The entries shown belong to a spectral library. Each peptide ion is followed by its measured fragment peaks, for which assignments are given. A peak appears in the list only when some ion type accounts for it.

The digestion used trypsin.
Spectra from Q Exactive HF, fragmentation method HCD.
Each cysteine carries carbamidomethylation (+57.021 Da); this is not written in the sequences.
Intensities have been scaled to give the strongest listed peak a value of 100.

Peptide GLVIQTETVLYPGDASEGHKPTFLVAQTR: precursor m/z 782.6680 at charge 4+
171.1128:13 b2
173.1285:3 int(TV-CO)
175.1190:2 y1
185.1648:4 int(LV-CO)
201.1236:4 int(TV)
213.1601:3 int(LV)
242.1496:6 int(IQ)
270.1080:4 int(PGD)
270.1810:33 b3
314.2075:2 int(TVL)
332.1453:3 int(TET)
341.1457:3 int(PGDA)
341.2184:3 int(VIQ)
355.2713:2 a4
383.2660:5 b4
475.2628:7 y4
574.3315:4 y5
637.6620:29 y18+++
687.4163:3 y6
692.0172:7 y19+++
785.9169:4 y14++
786.4197:4 y14++ isotope
821.4404:7 y15++
824.4487:3 b8-H2O
878.9515:3 y16++
907.4615:11 y17++
923.5244:4 b9-H2O
941.5349:5 b9
946.9859:3 y18-H2O++
955.9893:100 y18++
1032.5835:21 y9
1036.6030:3 b10-H2O
1037.5176:30 y19++
1054.6143:3 b10
1094.0619:21 y20++
1143.6005:5 y21++
1160.6769:4 y10
1194.1210:5 y22++
1309.1655:4 y24++
Certainty: 99%

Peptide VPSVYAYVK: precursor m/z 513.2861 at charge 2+
157.0973:12 int(PS-CO)
167.0815:8 int(PS-H2O)
169.1335:20 a2
185.0921:20 int(PS)
197.1284:14 b2
235.1078:3 int(YA)
246.1811:8 y2
266.1501:11 b3-H2O
284.1606:11 b3
398.1717:4 int(YAY)
409.2445:6 y3
421.2082:5 int(SVYA)
447.2250:4 int(PSVY)
463.7531:100 y8++
480.2817:9 y4
497.2391:8 int(VYAY)
518.2620:3 int(PSVYA)
643.3453:29 y5
681.3226:6 int(PSVYAY)
742.4138:28 y6
780.3947:3 b7
829.4456:77 y7
926.4989:27 y8
Certainty: 99%

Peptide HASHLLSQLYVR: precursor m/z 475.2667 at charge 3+
158.0925:2 y1-NH3
175.1193:18 y1
181.1086:4 a2
201.1238:3 int(LS)
209.1036:14 b2
216.0982:8 int(SQ)
217.1012:20 b4++
225.0986:5 int(SH)
251.1507:2 int(HL)
257.1609:4 y2-NH3
273.6431:37 b5++
274.1878:6 y2
278.1249:4 b3-H2O
296.1357:9 b3
329.1820:5 int(LSQ)
330.1852:13 b6++
338.1827:4 int(SHL)
364.6962:8 b7-H2O++
373.7008:5 b7++
405.1996:11 a4
409.2204:3 int(ASHL)
415.1843:17 b4-H2O
420.2254:4 y3-NH3
428.7256:7 b8-H2O++
433.1951:80 b4
437.2507:25 y3
437.7308:6 b8++
469.2629:3 p-H2O+++
469.5967:4 p-H2O+++ isotope
492.2469:2 int(SQLY)
494.2741:2 b9++
518.2844:10 a5
528.2706:3 b5-H2O
546.2795:35 b5
550.3361:32 y4
659.3637:4 b6
661.3676:8 y5-NH3
678.3944:22 y5
728.3839:3 b7-H2O
746.3936:2 b7
747.4150:4 y6-H2O
748.4012:9 y6-NH3
765.4268:100 y6
860.5005:2 y7-H2O
861.4908:3 y7-NH3
874.4573:2 b8
878.5110:37 y7
991.5939:6 y8
Certainty: 99%